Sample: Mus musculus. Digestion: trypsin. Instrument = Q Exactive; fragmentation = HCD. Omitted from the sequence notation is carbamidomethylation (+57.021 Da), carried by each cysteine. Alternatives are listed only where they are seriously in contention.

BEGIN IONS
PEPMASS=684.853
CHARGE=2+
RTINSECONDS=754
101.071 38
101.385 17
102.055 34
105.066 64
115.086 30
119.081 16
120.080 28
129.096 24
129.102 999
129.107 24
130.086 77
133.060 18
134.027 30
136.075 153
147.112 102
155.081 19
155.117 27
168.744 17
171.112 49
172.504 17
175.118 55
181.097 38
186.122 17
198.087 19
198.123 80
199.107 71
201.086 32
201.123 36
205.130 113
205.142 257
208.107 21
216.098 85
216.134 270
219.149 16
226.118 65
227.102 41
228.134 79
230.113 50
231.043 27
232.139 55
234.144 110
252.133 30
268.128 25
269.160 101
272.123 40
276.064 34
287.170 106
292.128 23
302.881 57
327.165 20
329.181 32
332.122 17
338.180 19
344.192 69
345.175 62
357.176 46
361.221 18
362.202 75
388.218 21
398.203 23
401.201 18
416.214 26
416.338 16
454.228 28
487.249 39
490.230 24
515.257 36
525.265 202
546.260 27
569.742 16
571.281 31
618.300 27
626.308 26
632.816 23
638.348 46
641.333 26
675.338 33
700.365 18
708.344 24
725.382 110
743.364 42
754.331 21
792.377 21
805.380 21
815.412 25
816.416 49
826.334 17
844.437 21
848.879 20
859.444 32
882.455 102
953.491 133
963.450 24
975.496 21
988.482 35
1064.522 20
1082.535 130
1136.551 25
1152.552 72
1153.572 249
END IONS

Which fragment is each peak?
y1 (147.112), y7 (882.455), y8 (953.491), y9 (1082.535), y10 (1153.572), y11++ (641.333), b2 (216.134), b3 (287.170), b4 (416.214), b5 (487.249), y1-H2O (129.102), y1-NH3 (130.086), y9-H2O (1064.522), y10-NH3 (1136.551), y11-NH3++ (632.816), b2-H2O (198.123), b2-NH3 (199.107), b3-H2O (269.160), b4-H2O (398.203), a4 (388.218), internal AEA (272.123), internal KAE (329.181), imm Q (101.071), imm E (102.055), imm Y (136.075)

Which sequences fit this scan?
SKAEAETLYQTK (confidence 99%)

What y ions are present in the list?
y1, y7, y8, y9, y10 and y11.

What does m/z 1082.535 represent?
The peak at m/z 1082.535 is assigned to y9, which represents the last 9 residues (EAETLYQTK), charge 1+.

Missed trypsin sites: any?
1 (after K2).